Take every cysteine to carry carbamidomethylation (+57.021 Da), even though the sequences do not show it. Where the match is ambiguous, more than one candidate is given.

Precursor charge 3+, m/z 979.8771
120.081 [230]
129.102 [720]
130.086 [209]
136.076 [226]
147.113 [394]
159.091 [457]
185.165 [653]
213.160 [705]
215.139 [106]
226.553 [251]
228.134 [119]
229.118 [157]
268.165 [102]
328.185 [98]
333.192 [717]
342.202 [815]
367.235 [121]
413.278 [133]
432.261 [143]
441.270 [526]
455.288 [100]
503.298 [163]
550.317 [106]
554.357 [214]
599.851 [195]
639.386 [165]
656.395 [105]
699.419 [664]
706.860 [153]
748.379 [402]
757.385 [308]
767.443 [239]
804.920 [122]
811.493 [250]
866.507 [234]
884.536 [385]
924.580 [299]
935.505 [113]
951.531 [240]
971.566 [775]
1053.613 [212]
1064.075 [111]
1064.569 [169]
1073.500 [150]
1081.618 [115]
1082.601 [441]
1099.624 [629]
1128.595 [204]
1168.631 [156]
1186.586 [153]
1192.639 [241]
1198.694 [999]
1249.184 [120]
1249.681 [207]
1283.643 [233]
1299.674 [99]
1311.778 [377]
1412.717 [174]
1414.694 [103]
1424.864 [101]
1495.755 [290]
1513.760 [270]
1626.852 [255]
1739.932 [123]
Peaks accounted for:
- 129.102: y1-H2O
- 130.086: y1-NH3
- 147.113: y1
- 159.091: immonium W
- 185.165: a2
- 213.160: b2
- 215.139: internal TL
- 228.134: internal VQ
- 229.118: internal VE
- 268.165: internal PVA
- 328.185: internal VEV
- 333.192: y2
- 342.202: b3
- 367.235: internal PVAV
- 413.278: a4
- 432.261: y3
- 441.270: b4
- 503.298: y4
- 550.317: y10 2+
- 554.357: b5
- 599.851: y11 2+
- 656.395: y12 2+
- 699.419: y6
- 706.860: b12 2+
- 748.379: b13-H2O 2+
- 757.385: b13 2+
- 804.920: b14-H2O 2+
- 811.493: b7
- 884.536: y8
- 924.580: b8
- 971.566: y9
- 1053.613: b9
- 1064.075: y19 2+
- 1064.569: y19 2+ isotope
- 1081.618: y10-H2O
- 1082.601: y10-NH3
- 1099.624: y10
- 1128.595: y20 2+
- 1192.639: y21 2+
- 1198.694: y11
- 1249.184: y22 2+
- 1249.681: y22 2+ isotope
- 1311.778: y12
- 1412.717: b12
- 1424.864: y13
- 1495.755: b13-H2O
- 1513.760: b13
- 1626.852: b14
- 1739.932: b15
Possible identities:
- IVEVLKELEDDETLIVQSGKPVAVWK (99%)
Elemental formula: C134H221N31O42 | Intensity explained: 85% | Cleavages seen: 20 of 25 | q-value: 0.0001 | Source protein: Urocanate hydratase (hutU, H9UEG2) | Taxon: Fervidobacterium pennivorans | Stretches of unproven order: I1-V2, D10-E12, G19-K20, P21-V22

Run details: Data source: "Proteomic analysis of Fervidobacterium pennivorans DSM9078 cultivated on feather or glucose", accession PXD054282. Origin (species): Fervidobacterium pennivorans DSM 9078. The sample: strain: DSM 9078; genome: CP003260. The proteins had been digested by trypsin. Mass spectrometer used: Orbitrap Exploris 480.